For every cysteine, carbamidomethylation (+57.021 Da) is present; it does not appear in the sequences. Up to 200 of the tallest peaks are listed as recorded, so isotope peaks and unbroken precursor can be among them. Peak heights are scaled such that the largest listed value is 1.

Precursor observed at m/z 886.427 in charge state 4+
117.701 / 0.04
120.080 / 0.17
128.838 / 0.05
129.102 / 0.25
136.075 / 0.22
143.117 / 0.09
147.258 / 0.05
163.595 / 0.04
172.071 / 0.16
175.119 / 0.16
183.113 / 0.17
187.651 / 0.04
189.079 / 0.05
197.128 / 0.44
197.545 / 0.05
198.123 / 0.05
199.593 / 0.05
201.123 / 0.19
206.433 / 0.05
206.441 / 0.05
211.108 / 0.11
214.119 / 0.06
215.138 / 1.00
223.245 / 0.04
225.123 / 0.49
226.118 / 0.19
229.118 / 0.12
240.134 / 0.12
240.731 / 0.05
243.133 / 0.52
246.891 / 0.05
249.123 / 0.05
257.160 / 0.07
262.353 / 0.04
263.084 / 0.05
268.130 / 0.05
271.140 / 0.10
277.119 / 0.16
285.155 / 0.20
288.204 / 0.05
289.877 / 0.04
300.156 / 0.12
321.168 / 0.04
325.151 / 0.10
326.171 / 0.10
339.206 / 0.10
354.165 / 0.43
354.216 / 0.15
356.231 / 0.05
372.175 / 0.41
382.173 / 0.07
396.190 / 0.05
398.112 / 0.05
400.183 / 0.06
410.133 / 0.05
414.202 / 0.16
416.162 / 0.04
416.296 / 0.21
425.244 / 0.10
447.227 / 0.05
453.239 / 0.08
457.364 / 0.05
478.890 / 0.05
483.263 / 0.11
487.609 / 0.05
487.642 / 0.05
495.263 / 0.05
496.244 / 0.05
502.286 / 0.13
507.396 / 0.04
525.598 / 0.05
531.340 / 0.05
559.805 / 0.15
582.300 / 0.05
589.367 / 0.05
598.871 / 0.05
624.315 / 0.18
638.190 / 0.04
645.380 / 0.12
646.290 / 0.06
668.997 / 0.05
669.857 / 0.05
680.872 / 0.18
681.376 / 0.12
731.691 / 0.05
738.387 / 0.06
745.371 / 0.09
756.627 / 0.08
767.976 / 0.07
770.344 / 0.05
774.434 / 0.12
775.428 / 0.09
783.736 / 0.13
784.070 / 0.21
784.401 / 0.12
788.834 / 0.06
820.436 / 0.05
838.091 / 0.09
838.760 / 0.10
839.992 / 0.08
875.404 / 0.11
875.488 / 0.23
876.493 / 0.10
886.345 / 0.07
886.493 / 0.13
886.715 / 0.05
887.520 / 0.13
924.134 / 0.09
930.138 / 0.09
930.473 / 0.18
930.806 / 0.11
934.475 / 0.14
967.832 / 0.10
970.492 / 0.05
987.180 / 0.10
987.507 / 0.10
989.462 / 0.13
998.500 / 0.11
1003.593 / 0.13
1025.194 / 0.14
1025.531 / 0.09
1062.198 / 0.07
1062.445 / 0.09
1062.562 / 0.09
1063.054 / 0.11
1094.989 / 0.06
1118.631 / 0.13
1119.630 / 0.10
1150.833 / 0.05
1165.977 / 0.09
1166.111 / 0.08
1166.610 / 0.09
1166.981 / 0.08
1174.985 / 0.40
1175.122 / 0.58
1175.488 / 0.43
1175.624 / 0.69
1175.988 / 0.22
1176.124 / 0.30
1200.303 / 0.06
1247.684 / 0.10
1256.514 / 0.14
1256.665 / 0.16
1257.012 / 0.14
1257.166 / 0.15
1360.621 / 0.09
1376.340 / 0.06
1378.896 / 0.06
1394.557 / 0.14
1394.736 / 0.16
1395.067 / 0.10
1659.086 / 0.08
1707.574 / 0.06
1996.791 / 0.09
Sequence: ELEVNGIEFYPQKEFDEDLEDKTENDKIR (good)
Formula: C155H236N38O57; Monoisotopic mass: 3541.6737 Da; Matched intensity: 27%; Bonds covered: 9 of 28; Source protein: Neuronal-specific septin-3 (SEPTIN3, Q9UH03); Position in protein: 227-255; Measured neutral mass: 3541.679 Da
Labelled peaks: 120.080 (imm(F)) | 136.075 (imm(Y)) | 175.119 (y1) | 215.138 (a2) | 225.123 (b2-H2O) | 243.133 (b2) | 257.160 (y4-H2O++) | 271.140 (int(VNG)) | 285.155 (int(NGI)) | 288.204 (y2) | 300.156 (int(GIE)) | 354.165 (b3-H2O) | 354.216 (int(PQK)) | 372.175 (b3) | 400.183 (int(EVNG)) | 416.296 (y3) | 447.227 (int(GIEF)) | 453.239 (b4-H2O) | 502.286 (y8++) | 559.805 (y9++) | 624.315 (y10++) | 645.380 (y5) | 989.462 (y16-H2O++)

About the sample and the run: In terms of species, the sample is from Homo sapiens. Proteolysis: trypsin. These are HCD spectra.